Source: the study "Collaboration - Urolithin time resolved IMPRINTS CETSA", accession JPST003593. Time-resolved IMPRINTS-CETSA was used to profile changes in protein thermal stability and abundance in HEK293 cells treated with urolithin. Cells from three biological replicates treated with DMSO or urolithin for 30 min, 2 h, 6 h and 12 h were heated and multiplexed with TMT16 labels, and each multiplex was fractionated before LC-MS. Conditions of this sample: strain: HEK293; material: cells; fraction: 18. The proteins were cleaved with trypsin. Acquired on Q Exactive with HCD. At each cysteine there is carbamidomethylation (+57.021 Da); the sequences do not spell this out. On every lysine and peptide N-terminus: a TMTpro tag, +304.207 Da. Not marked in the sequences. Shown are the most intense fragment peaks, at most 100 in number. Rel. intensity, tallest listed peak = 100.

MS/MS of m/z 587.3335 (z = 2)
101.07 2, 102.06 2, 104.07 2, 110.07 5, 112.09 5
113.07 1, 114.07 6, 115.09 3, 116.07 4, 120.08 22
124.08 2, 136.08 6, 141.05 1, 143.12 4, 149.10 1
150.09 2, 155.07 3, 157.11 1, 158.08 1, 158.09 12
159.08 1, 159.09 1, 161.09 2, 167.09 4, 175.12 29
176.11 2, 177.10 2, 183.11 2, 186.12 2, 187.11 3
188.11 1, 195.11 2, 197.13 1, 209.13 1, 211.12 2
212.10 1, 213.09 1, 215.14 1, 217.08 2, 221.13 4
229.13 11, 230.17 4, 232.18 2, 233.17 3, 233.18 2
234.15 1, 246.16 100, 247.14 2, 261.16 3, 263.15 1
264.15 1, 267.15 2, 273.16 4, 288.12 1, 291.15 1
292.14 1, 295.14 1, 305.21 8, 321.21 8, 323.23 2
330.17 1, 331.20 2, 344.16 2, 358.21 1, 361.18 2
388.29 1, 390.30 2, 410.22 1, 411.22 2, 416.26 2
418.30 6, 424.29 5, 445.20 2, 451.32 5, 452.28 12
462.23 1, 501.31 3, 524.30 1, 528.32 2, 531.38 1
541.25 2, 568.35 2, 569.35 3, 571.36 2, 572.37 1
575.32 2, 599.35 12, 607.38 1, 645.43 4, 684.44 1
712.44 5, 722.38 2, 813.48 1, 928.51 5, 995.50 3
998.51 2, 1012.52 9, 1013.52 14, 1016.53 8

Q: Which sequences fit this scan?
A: FFLTDAR
Confidence: confident

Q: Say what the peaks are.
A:
112.09	Imm-R-NH3
120.08	Imm-F
157.11	y1-H2O
158.09	y1-NH3
175.12	y1
197.13	int. LT-H2O
215.14	int. LT
217.08	int. TD
229.13	y2-NH3
233.17	int. FL-CO
246.16	y2
261.16	int. FL
288.12	int. TDA
305.21	intact tag
330.17	int. LTD
344.16	y3-NH3
361.18	y3
424.29	a1
445.20	y4-NH3
452.28	b1
462.23	y4
571.36	a2
575.32	y5
599.35	b2
684.44	a3
712.44	b3
722.38	y6
813.48	b4
928.51	b5

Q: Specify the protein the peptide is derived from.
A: Ribosomal L1 domain-containing protein 1 (RSL1D1, O76021), residues 154 to 160.

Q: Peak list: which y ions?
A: y1, y2, y3, y4, y5 and y6.

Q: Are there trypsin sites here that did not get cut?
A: No, none.

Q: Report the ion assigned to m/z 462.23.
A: mz=462.23; ion=y4; description=the last 4 residues (TDAR), charge 1+